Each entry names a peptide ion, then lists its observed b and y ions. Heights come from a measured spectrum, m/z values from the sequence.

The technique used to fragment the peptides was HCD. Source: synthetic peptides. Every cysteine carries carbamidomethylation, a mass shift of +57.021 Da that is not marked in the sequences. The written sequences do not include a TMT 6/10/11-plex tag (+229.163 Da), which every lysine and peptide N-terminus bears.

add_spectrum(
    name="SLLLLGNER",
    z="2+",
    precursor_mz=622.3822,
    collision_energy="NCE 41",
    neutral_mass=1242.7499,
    peaks={175.119: (689, "y1"), 304.162: (80, "y2"), 317.202: (440, "b1"), 418.204: (30, "y3"), 430.286: (539, "b2"), 475.226: (170, "y4"), 543.370: (999, "b3"), 588.310: (200, "y5"), 656.454: (849, "b4"), 701.394: (210, "y6"), 769.539: (180, "b5"), 814.478: (220, "y7"), 826.560: (140, "b6"), 927.562: (180, "y8"), 940.603: (80, "b7")}
)

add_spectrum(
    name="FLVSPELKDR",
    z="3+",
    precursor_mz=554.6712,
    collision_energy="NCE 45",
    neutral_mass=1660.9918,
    peaks={175.119: (999, "y1"), 290.146: (60, "y2"), 377.239: (629, "b1"), 380.748: (100, "y4 2+"), 490.323: (679, "b2"), 493.795: (90, "y6 2+"), 537.311: (60, "y7 2+"), 586.845: (60, "y8 2+"), 589.391: (300, "b3"), 643.388: (50, "y9 2+"), 647.404: (20, "y3"), 676.423: (260, "b4"), 744.447: (80, "b9 2+"), 760.488: (70, "y4"), 889.530: (30, "y5"), 902.518: (90, "b6"), 986.583: (180, "y6"), 1015.603: (40, "b7"), 1073.615: (180, "y7"), 1172.684: (100, "y8"), 1285.768: (40, "y9")}
)

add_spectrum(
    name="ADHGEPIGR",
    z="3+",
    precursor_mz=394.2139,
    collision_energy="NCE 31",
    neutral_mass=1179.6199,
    peaks={175.119: (210, "y1"), 221.642: (220, "y4 2+"), 232.140: (180, "y2"), 277.150: (929, "b3 2+"), 305.661: (549, "b4 2+"), 345.224: (170, "y3"), 370.182: (240, "b5 2+"), 416.234: (849, "b2"), 418.709: (40, "b6 2+"), 442.277: (999, "y4"), 571.320: (140, "y5"), 610.315: (130, "b4"), 628.341: (240, "y6"), 739.357: (60, "b5")}
)